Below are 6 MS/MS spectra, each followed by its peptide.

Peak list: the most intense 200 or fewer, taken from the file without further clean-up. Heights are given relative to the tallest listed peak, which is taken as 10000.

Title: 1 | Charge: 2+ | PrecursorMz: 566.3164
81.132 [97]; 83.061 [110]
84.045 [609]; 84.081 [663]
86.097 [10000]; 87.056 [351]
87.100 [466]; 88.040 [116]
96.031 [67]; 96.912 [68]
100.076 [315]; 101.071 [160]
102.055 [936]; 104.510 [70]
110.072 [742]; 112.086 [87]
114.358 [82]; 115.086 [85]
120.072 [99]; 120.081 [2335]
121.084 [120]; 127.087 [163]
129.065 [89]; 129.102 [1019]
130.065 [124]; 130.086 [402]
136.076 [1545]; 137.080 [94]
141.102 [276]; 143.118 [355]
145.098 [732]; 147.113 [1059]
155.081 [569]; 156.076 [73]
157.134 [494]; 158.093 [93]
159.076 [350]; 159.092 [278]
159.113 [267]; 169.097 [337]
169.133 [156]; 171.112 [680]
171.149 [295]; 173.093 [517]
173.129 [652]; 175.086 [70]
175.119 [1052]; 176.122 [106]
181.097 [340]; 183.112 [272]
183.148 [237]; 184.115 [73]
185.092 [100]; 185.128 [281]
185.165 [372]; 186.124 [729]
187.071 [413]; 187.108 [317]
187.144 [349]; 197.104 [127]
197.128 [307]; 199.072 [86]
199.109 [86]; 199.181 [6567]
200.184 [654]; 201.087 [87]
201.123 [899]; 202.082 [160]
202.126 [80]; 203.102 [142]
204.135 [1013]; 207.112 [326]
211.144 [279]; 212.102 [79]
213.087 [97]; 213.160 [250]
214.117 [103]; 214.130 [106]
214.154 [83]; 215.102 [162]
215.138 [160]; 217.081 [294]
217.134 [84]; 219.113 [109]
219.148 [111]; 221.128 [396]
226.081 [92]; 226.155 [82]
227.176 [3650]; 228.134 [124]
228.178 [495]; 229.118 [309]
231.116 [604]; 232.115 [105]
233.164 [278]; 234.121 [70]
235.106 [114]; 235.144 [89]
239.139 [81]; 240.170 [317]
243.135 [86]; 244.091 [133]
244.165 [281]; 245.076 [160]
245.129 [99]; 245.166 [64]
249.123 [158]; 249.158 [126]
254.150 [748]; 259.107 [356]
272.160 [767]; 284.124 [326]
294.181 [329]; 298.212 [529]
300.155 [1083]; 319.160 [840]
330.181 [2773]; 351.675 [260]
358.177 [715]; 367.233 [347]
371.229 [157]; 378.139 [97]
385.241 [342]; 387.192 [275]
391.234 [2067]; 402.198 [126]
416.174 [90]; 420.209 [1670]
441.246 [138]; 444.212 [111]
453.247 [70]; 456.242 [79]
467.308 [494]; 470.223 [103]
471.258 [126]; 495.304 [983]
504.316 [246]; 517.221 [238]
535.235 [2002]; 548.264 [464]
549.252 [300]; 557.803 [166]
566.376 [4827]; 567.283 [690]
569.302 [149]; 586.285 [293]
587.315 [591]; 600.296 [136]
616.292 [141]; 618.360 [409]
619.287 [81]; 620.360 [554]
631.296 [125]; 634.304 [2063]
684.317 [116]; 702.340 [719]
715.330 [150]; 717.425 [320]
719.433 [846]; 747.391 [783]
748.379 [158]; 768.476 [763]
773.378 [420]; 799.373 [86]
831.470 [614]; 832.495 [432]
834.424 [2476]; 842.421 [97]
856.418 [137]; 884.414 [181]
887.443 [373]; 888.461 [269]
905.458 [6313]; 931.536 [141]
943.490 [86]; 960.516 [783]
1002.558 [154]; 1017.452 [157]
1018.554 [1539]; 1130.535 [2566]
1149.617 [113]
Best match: ILASLVDTDGK, probability 99%
Bonds covered: 9 of 10
From protein: Peptidase M20 dimerisation domain-containing protein (SMACR_06937, A0A8S8ZS56)
Labelled peaks: K-NH3 immonium 84.081 | L/I immonium 86.097 | L/I immonium M+1 87.100 | D immonium 88.040 | y(1)-H2O 129.102 | y(1)-NH3 130.086 | y(1) 147.113 | internal LA-CO 157.134 | internal AS 159.076 | internal SL-CO 173.129 | internal SL-H2O 183.112 | internal SL-H2O M+1 184.115 | internal LA 185.128 | internal LV-CO 185.165 | y(2)-H2O 186.124 | y(2)-NH3 187.108 | internal DT-H2O 199.072 | a(2) 199.181 | a(2) M+1 200.184 | internal SL 201.123 | internal SL M+1 202.126 | y(2) 204.135 | internal LV 213.160 | internal VD 215.102 | internal DT 217.081 | b(2) 227.176 | b(2) M+1 228.178 | internal LAS-H2O 254.150 | internal LAS 272.160 | b(3) 298.212 | y(3) 319.160 | b(4)-H2O 367.233 | internal ASLV 371.229 | b(4) 385.241 | y(4)-H2O 402.198 | y(4) 420.209 | y(5)-H2O 517.221 | y(5) 535.235 | parent-NH3++ 557.803 | y(6)-H2O 616.292 | y(6) 634.304 | y(7) 747.391 | y(8) 834.424 | y(9)-H2O 887.443 | y(9) 905.458

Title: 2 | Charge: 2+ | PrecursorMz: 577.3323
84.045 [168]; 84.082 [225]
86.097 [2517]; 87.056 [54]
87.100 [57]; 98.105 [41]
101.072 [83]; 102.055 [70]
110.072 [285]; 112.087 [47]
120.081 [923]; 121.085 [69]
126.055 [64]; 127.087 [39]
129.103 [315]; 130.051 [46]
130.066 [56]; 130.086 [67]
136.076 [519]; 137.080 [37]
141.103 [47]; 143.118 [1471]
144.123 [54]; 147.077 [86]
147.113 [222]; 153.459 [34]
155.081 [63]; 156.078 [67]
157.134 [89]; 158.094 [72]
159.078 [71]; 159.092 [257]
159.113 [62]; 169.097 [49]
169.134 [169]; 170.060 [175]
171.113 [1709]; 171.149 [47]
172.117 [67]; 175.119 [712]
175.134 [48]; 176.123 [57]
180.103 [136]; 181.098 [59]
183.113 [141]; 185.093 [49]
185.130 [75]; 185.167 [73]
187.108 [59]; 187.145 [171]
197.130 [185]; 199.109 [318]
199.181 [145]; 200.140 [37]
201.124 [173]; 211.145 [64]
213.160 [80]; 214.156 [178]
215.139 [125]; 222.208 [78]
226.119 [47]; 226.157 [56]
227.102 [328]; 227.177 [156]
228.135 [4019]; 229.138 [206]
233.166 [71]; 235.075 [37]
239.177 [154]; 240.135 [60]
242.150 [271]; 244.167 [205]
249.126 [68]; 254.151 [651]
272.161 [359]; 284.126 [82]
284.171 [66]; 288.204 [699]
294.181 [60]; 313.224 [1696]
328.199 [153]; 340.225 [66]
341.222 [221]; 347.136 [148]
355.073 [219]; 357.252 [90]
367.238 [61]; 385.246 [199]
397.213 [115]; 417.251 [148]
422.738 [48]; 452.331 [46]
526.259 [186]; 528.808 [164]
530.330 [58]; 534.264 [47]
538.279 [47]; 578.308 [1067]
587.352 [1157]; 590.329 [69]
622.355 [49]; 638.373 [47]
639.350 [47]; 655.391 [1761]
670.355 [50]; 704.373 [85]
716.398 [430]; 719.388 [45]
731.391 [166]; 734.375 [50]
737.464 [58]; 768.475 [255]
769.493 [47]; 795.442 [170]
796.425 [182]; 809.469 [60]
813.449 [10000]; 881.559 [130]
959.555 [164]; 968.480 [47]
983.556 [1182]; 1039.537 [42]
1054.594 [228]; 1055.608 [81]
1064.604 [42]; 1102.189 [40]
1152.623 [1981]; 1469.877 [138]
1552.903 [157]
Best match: VAGLPEGLEIR, probability 99%
Bonds covered: 10 of 10
From protein: 2'-phosphotransferase (SMACR_00071, A0A8S8ZLI1)
Labelled peaks: E-H2O immonium 84.045 | L/I immonium 86.097 | L/I immonium M+1 87.100 | E immonium 102.055 | R-NH3 immonium 112.087 | a(2) 143.118 | a(2) M+1 144.123 | y(1)-NH3 158.094 | b(2) 171.113 | b(2) M+1 172.117 | y(1) 175.119 | y(1) M+1 176.123 | internal PE-CO 199.109 | a(3) 200.140 | internal LP 211.145 | internal PE 227.102 | b(3) 228.135 | b(3) M+1 229.138 | internal AGL 242.150 | internal PEG 284.126 | y(2) 288.204 | y(5)++ 294.181 | a(4) 313.224 | b(4) 341.222 | y(3) 417.251 | y(4) 530.330 | y(5) 587.352 | y(6) 716.398 | y(7)-H2O 795.442 | y(7)-NH3 796.425 | y(7) 813.449 | y(9) 983.556 | y(10) 1054.594

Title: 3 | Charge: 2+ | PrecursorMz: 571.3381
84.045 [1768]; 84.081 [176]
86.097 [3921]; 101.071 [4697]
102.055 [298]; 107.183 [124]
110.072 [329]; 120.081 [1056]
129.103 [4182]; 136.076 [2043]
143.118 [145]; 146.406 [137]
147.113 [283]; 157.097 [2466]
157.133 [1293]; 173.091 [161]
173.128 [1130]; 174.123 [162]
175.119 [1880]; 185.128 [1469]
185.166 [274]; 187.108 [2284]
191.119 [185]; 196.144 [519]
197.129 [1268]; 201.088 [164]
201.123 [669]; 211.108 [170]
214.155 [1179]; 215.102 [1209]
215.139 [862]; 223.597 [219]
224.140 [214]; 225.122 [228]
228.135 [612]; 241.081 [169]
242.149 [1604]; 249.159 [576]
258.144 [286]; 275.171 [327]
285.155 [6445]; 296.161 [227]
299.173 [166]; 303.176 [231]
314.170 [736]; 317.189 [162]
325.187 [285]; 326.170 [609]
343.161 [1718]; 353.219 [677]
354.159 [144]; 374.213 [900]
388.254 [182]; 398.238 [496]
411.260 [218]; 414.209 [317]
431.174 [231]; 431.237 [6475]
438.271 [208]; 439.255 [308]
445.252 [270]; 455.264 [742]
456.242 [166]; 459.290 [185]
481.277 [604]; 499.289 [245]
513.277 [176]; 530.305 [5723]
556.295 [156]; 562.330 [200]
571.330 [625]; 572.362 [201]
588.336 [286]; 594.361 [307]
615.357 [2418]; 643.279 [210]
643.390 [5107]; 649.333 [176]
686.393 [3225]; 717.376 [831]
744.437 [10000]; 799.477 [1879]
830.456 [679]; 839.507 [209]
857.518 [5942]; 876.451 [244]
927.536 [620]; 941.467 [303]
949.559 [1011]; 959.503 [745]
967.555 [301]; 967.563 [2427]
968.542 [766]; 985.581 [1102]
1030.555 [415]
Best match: GVQLTLVGAQR, probability 99%
Bonds covered: 9 of 10
From protein: Transmembrane protein UsgS (SMACR_03523, A0A8S9A2Y1)
Labelled peaks: Q-NH3 immonium 84.045 | L/I immonium 86.097 | Q immonium 101.071 | a(2) 129.103 | b(2) 157.097 | y(1) 175.119 | internal LT-H2O 197.129 | internal QL-CO 214.155 | internal LT 215.139 | internal VQ 228.135 | internal QL 242.149 | b(3) 285.155 | y(2) 303.176 | y(3) 374.213 | b(4) 398.238 | y(4)-NH3 414.209 | y(4) 431.237 | b(5)-H2O 481.277 | b(5) 499.289 | y(5)-NH3 513.277 | y(5) 530.305 | parent-H2O++ 562.330 | b(6)-H2O 594.361 | y(6) 643.390 | y(7) 744.437 | b(9) 839.507 | y(8) 857.518 | b(10)-H2O 949.559 | b(10) 967.555 | y(9)-H2O 967.563 | y(9)-NH3 968.542 | y(9) 985.581

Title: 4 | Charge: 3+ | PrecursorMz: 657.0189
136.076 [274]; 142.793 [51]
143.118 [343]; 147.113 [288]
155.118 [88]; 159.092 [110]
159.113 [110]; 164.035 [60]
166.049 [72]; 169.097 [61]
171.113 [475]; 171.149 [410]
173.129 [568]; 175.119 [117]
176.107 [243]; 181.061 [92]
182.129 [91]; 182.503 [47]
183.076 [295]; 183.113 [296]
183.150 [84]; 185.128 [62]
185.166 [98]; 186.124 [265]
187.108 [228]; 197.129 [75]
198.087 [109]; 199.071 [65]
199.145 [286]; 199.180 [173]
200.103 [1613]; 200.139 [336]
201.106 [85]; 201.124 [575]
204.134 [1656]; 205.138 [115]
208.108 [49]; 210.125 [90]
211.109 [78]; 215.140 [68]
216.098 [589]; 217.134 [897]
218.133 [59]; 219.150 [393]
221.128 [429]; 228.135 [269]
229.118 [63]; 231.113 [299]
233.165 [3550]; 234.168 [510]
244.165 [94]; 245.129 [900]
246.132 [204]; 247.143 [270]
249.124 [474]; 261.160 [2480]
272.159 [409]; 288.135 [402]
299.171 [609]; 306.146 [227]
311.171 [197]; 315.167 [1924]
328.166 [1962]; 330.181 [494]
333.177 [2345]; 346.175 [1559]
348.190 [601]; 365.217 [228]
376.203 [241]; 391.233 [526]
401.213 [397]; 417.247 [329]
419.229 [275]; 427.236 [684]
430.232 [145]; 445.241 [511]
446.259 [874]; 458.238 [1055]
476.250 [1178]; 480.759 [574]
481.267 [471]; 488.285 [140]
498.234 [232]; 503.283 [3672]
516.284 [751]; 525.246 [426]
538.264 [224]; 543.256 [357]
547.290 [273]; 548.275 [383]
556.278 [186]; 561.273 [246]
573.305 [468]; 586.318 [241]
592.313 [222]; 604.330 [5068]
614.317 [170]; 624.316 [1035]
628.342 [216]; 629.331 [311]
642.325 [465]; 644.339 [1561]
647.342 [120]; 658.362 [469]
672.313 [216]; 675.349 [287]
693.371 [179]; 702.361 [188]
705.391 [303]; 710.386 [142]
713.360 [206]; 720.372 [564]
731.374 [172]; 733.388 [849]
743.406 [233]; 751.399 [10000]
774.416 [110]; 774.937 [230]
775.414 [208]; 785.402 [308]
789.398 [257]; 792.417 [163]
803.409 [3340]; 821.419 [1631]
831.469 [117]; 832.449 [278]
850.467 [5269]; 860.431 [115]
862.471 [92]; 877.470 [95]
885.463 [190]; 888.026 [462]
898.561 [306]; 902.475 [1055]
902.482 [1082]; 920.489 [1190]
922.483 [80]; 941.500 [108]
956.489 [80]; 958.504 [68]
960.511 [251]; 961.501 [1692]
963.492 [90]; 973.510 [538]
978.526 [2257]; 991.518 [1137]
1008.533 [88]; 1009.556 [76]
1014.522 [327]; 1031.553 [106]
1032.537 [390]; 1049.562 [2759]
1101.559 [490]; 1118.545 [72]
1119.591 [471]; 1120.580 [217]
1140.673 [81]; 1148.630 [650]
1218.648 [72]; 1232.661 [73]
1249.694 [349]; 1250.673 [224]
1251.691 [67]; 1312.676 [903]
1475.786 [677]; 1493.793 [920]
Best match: FLSQPFTVAQVFTGIEGK, probability 99%
Bonds covered: 16 of 17
From protein: ATP synthase subunit beta (SMACR_04164, A0A8S8ZKG8)
Labelled peaks: internal VA-CO 143.118 | y(1) 147.113 | internal VA 171.113 | internal LS-CO 173.129 | internal LS-H2O 183.113 | y(2)-H2O 186.124 | y(2)-NH3 187.108 | internal SQ-H2O 198.087 | internal AQ 200.103 | internal QV-CO 200.139 | internal AQ M+1 201.106 | internal LS 201.124 | y(2) 204.134 | y(2) M+1 205.138 | internal SQ 216.098 | internal PF-CO 217.134 | internal VF-CO 219.150 | internal FT-CO 221.128 | internal QV 228.135 | internal FT-H2O 231.113 | a(2) 233.165 | a(2) M+1 234.168 | internal PF 245.129 | internal PF M+1 246.132 | internal VF 247.143 | internal FT 249.124 | b(2) 261.160 | internal TVA 272.159 | internal FTG-H2O 288.135 | internal VAQ 299.171 | internal FTG 306.146 | y(3)-H2O 315.167 | internal PFT-H2O 328.166 | b(3)-H2O 330.181 | y(3) 333.177 | internal PFT 346.175 | b(3) 348.190 | y(7)++ 376.203 | internal FTVA 419.229 | y(4) 446.259 | b(4)-H2O 458.238 | b(4) 476.250 | y(9)-H2O++ 480.759 | y(5) 503.283 | y(10)-H2O++ 516.284 | b(5)-NH3 556.278 | b(5) 573.305 | y(6)-H2O 586.318 | y(6) 604.330 | internal PFTVAQ 644.339 | b(6)-H2O 702.361 | b(6) 720.372 | y(7)-H2O 733.388 | y(7) 751.399 | b(7)-H2O 803.409 | b(7) 821.419 | y(8)-H2O 832.449 | y(8) 850.467 | b(8)-H2O 902.475 | y(17)-H2O++ 902.482 | b(8) 920.489 | y(9)-H2O 960.511 | y(9)-NH3 961.501 | b(9)-H2O 973.510 | y(9) 978.526 | b(9) 991.518 | y(10)-H2O 1031.553 | y(10)-NH3 1032.537 | y(10) 1049.562 | b(10) 1119.591 | y(11) 1148.630 | b(11) 1218.648 | y(12)-NH3 1232.661 | y(14)-H2O 1475.786 | y(14) 1493.793

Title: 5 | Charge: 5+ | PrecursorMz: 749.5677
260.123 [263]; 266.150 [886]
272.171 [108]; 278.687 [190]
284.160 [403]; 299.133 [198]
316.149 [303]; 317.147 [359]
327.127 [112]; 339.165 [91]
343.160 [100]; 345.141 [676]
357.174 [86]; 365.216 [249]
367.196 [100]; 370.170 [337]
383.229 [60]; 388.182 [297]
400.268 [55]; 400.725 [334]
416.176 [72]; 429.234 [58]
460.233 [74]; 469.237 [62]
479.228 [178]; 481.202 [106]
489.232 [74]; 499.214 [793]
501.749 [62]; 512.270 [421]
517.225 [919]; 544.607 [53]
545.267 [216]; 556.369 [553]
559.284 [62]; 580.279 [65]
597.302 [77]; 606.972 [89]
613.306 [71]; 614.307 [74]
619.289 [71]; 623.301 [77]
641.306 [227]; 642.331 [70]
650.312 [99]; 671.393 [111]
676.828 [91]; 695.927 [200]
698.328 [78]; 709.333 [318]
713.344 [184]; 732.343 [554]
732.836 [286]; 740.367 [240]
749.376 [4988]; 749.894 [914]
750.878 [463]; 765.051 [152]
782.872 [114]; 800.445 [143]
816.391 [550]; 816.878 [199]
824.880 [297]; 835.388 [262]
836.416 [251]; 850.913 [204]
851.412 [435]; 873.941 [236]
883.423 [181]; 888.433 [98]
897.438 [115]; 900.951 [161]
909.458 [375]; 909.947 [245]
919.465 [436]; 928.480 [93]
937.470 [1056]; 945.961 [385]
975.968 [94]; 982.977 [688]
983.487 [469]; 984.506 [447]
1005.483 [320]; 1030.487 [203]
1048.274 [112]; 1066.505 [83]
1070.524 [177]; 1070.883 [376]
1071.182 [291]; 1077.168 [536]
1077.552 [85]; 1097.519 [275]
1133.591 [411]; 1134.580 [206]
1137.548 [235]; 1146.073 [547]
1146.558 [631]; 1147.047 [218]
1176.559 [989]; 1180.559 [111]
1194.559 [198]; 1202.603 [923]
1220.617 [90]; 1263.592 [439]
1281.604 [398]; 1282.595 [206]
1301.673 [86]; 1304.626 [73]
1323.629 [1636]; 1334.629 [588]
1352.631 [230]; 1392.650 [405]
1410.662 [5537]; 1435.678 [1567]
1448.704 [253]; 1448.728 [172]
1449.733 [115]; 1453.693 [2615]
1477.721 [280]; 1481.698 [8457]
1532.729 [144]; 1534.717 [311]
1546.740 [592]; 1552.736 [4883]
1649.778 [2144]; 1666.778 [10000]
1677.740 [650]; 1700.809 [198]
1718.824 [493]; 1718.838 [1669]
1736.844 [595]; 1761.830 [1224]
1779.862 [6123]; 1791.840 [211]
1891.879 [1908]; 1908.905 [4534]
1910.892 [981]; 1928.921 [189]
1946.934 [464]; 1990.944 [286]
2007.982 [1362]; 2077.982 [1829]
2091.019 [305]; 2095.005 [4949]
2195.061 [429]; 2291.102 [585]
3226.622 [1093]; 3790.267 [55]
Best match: TASGAEPALTHTSQTPVSVELNAASFSSSDEDRKPR, probability 99%
Bonds covered: 24 of 35
From protein: Signal recognition particle receptor subunit beta (SMACR_09603, A0A8S8ZKY3)
Labelled peaks: b(3) 260.123 | internal PVS-H2O 266.150 | y(2) 272.171 | y(4)++ 278.687 | internal PVS 284.160 | b(4)-H2O 299.133 | internal SVE 316.149 | b(4) 317.147 | internal ELN-H2O 339.165 | internal SGAE 345.141 | internal ELN 357.174 | b(5)-H2O 370.170 | internal PALT 383.229 | b(5) 388.182 | y(3) 400.268 | y(6)++ 400.725 | internal SVEL 429.234 | a(6) 489.232 | b(6)-H2O 499.214 | y(8)++ 501.749 | internal PVSVE 512.270 | b(6) 517.225 | y(9)++ 545.267 | y(4) 556.369 | y(5) 671.393 | b(14)++ 676.828 | y(13)-H2O++ 732.343 | y(13)-NH3++ 732.836 | y(15)-H2O++ 824.880 | b(19)-H2O++ 909.458 | b(19)-NH3++ 909.947 | b(20)++ 982.977 | b(20)++ M+1 983.487 | b(12) 1137.548 | y(21)++ 1146.073 | y(10) 1176.559 | y(11) 1323.629 | b(14)-H2O 1334.629 | y(12)-H2O 1392.650 | y(12) 1410.662 | b(15)-H2O 1435.678 | b(15) 1453.693 | y(13) 1481.698 | b(16)-H2O 1532.729 | y(14)-H2O 1534.717 | y(14) 1552.736 | y(15) 1666.778 | b(18)-H2O 1718.838 | b(18) 1736.844 | y(16) 1779.862 | y(17)-NH3 1891.879 | y(17) 1908.905 | b(20)-H2O 1946.934 | y(18)-NH3 1990.944 | y(18) 2007.982 | y(19)-NH3 2077.982 | y(19) 2095.005

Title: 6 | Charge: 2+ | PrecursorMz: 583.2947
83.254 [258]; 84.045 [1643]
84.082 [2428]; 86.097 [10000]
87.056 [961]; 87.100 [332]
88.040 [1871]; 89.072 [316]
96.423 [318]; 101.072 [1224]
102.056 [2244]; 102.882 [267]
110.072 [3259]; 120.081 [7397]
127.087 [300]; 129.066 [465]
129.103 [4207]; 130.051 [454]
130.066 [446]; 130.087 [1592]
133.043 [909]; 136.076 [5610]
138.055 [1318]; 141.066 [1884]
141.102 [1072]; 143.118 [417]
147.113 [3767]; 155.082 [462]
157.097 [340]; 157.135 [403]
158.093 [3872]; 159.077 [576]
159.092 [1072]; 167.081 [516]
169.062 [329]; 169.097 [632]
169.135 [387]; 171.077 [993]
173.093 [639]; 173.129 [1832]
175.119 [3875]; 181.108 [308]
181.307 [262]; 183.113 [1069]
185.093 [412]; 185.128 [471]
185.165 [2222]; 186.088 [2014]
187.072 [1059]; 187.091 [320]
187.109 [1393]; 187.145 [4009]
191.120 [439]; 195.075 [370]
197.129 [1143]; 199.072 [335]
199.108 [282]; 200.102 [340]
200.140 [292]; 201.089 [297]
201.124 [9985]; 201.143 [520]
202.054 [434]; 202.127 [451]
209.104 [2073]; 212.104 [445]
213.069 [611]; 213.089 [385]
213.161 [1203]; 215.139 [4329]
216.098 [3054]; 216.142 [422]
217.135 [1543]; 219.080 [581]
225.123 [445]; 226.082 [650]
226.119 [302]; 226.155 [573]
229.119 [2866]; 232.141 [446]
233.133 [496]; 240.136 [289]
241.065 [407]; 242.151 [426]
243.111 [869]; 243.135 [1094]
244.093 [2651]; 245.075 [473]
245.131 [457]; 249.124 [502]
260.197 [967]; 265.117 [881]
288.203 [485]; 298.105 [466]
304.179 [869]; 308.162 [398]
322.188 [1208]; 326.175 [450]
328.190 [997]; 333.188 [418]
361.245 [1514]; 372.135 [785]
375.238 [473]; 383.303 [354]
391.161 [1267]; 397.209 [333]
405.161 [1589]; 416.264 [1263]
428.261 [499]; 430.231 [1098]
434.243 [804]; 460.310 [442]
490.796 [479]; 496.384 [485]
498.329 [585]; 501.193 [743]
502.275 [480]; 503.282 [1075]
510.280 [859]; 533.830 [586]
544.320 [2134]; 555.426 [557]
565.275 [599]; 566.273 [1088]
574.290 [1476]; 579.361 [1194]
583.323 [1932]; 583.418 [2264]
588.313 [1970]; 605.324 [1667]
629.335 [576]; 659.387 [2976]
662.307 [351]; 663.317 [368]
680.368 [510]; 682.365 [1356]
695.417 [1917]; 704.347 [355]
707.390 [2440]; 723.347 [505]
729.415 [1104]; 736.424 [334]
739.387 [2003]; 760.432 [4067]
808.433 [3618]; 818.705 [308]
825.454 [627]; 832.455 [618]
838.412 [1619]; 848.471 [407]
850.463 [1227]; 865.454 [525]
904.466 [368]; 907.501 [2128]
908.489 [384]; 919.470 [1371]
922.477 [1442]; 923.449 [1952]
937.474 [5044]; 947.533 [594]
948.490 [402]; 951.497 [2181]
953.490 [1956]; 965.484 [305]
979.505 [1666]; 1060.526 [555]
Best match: DIETYQQLR, probability 99%
Bonds covered: 7 of 8
From protein: Zn(2)-C6 fungal-type domain-containing protein (SMACR_01695, A0A8S9A1X3)
Labelled peaks: E-H2O immonium 84.045 | L/I immonium 86.097 | L/I immonium M+1 87.100 | a(1) 88.040 | Q immonium 101.072 | E immonium 102.056 | Y immonium 136.076 | y(1)-NH3 158.093 | y(1) 175.119 | a(2) 201.124 | a(2) M+1 202.127 | b(2) 229.119 | y(2) 288.203 | y(3) 416.264 | y(4) 544.320 | parent-H2O++ 574.290 | y(5) 707.390 | y(6) 808.433 | y(7)-H2O 919.470 | y(7) 937.474

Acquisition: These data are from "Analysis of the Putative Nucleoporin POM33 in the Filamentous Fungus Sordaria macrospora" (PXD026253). The sample was obtained from Sordaria macrospora. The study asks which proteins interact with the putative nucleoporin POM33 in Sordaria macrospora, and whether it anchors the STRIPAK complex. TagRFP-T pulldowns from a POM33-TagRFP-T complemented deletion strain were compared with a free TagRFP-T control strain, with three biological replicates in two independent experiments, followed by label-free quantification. Digestion was done with trypsin. Instrument | Q Exactive HF. These are deconvoluted peaks, so an ion of higher charge, the precursor included, can appear at its 1+ m/z.